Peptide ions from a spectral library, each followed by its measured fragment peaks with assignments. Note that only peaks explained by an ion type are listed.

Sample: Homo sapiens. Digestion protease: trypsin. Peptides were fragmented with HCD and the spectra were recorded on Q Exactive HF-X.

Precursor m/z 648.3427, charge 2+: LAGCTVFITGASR
(120.08 100) [imm F],
(157.13 42) [a2],
(175.12 25) [y1],
(185.13 37) [b2],
(242.15 14) [b3],
(345.16 6) [b4],
(390.21 11) [y4],
(491.26 25) [y5],
(604.34 22) [y6],
(751.41 63) [y7],
(850.48 20) [y8],
(951.53 19) [y9],
(1054.53 6) [y10],
(1111.56 34) [y11],
(1182.59 11) [y12]
How sure: 99%

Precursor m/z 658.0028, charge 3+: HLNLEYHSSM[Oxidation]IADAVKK
(136.08 38) [imm Y],
(147.11 85) [y1],
(223.15 85) [a2],
(251.15 100) [b2],
(272.16 45) [y5-NH3^2+],
(275.21 49) [y2],
(454.22 34) [b7^2+],
(607.33 34) [b5],
(636.67 62) [precursor-CH4SO^3+],
(651.99 29) [precursor-H2O^3+],
(764.35 55) [b13^2+],
(770.38 39) [b6],
(799.86 41) [b14^2+],
(861.43 35) [y15^2+]
How sure: 99%

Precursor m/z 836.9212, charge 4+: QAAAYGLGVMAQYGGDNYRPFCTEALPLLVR
(271.14 6) [b3],
(299.21 15) [y5^2+],
(325.15 8) [b4-NH3],
(331.14 11) [internal-MAQ],
(342.17 6) [b4],
(545.24 8) [b6-NH3],
(562.26 7) [b6],
(597.41 47) [y5],
(657.34 8) [b7-H2O],
(675.34 9) [b7],
(714.37 15) [b8-H2O],
(715.35 13) [b8-NH3],
(732.36 24) [b8],
(781.52 8) [y7],
(813.42 13) [b9-H2O],
(831.43 34) [b9],
(839.45 6) [y14^2+],
(896.48 21) [y15^2+],
(944.46 9) [b10-H2O],
(962.47 8) [b10],
(963.48 9) [b10 13C],
(982.51 15) [y17^2+],
(1011.01 100) [y18^2+],
(1033.51 8) [b11],
(1092.55 70) [y19^2+],
(1148.07 16) [y20-NH3^2+],
(1156.58 26) [y20^2+],
(1161.56 8) [b12],
(1192.10 22) [y21^2+],
(1257.62 14) [y22^2+]
How sure: 99%

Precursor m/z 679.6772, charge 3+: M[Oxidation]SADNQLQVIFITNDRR
(166.11 38) [y2^2+],
(171.08 19) [b2-CH4SO],
(175.12 42) [y1],
(207.08 52) [a2],
(217.06 11) [b2-H2O],
(228.13 14) [internal-QV],
(235.07 77) [b2],
(242.11 11) [b3-CH4SO],
(306.11 24) [b3],
(331.22 60) [y2],
(461.25 15) [y7^2+],
(517.79 14) [y8^2+],
(567.32 29) [y9^2+],
(622.84 12) [y10-NH3^2+],
(631.35 61) [y10^2+],
(687.90 88) [y11^2+],
(743.41 32) [y12-NH3^2+],
(751.92 37) [y12^2+],
(800.43 16) [y13-NH3^2+],
(808.94 100) [y13^2+],
(857.95 18) [y14-NH3^2+],
(866.46 100) [y14^2+],
(893.46 16) [y15-NH3^2+],
(901.98 94) [y15^2+],
(904.45 16) [y7-NH3],
(936.99 19) [y16-NH3^2+],
(945.50 59) [y16^2+]
How sure: 99%

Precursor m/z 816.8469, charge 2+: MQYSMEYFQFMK
(120.08 74) [imm F],
(129.10 59) [y1-H2O],
(130.09 14) [y1-NH3],
(136.08 79) [imm Y],
(147.11 27) [y1],
(243.08 36) [b2-NH3],
(251.10 8) [internal-YS],
(260.11 100) [b2],
(276.13 10) [internal-FQ],
(278.15 10) [y2],
(423.17 7) [b3],
(425.22 17) [y3],
(439.20 7) [internal-YFQ],
(553.28 15) [y4],
(700.35 14) [y5],
(863.40 19) [y6],
(992.45 17) [y7],
(1123.50 9) [y8],
(1124.50 9) [y8 13C],
(1210.52 19) [y9],
(1373.59 30) [y10]
How sure: 99%

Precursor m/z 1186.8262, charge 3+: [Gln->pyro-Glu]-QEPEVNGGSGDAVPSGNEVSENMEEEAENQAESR
(262.15 43) [y2],
(326.17 18) [internal-PEV],
(338.13 13) [b3],
(391.19 25) [y3],
(439.18 6) [a4],
(440.22 26) [internal-PEVN],
(462.23 31) [y4],
(467.18 42) [b4],
(485.20 27) [internal-PSGNE],
(538.25 17) [a5],
(566.25 33) [b5],
(584.27 31) [internal-PSGNEV],
(590.29 15) [y5],
(680.29 13) [b6],
(704.33 40) [y6],
(737.31 22) [b7],
(794.32 7) [b8],
(833.37 32) [y7],
(904.41 42) [y8],
(1033.45 32) [y9],
(1036.39 8) [b11-NH3],
(1053.40 7) [b11],
(1106.43 9) [b12-H2O],
(1124.43 9) [b12],
(1159.48 20) [y21-H2O^2+],
(1159.97 33) [y21-NH3^2+],
(1162.49 32) [y10],
(1168.49 100) [y21^2+],
(1205.50 8) [b13-H2O],
(1291.53 33) [y11],
(1422.56 14) [y12],
(1536.61 16) [y13],
(1665.65 8) [y14],
(1752.69 38) [y15],
(1851.73 7) [y16]
How sure: 99%